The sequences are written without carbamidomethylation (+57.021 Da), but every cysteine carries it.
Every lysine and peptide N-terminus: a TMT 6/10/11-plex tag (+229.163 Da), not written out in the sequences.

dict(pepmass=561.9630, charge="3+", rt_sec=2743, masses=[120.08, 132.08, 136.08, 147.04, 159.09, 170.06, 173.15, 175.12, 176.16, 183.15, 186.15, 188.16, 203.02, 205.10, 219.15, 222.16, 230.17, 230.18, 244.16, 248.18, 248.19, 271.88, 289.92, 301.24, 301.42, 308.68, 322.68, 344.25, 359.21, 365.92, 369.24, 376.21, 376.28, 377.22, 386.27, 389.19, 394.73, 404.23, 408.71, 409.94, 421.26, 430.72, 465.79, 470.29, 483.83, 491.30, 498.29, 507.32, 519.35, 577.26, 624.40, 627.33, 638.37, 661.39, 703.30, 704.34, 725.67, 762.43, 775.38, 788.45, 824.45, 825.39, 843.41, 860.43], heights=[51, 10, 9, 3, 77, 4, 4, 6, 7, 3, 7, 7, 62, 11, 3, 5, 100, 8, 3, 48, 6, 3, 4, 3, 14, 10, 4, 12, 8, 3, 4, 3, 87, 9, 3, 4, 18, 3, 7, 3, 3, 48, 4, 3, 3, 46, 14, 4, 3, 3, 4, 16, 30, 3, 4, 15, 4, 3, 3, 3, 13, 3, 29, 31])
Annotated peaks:
mz,ion
376.28,y1
491.30,y2
638.37,y3
824.45,y4
386.27,b1
322.68,b3++
860.43,b5
430.72,b5++
498.29,b2-NH3
627.33,b3-NH3
843.41,b5-NH3
120.08,immonium F
159.09,immonium W
230.17,intact tag
Proposed sequence: REETDWFDK
Posterior probability: 99%
Close rivals: none
Modified residues: only the fixed ones
Monoisotopic mass: 1682.8670 Da
Mass error: +0.1 ppm
Explained intensity: 59%
Cleavages seen: 6 of 8
Organism: Mus musculus
Order taken from the database: T4-D5

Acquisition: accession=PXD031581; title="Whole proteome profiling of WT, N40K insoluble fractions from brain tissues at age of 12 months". The material is from Mus musculus. Conditions of this sample: run type: fraction series; material: hippocampus; time: 12 months of age; extract: RIPA-insoluble fraction (8 M urea, 2% SDS); tmt mix: wild type and N40K transgenic; fraction: 34. Digestion protease: trypsin. The mass spectrometer used was Q Exactive HF, with HCD as the fragmentation method.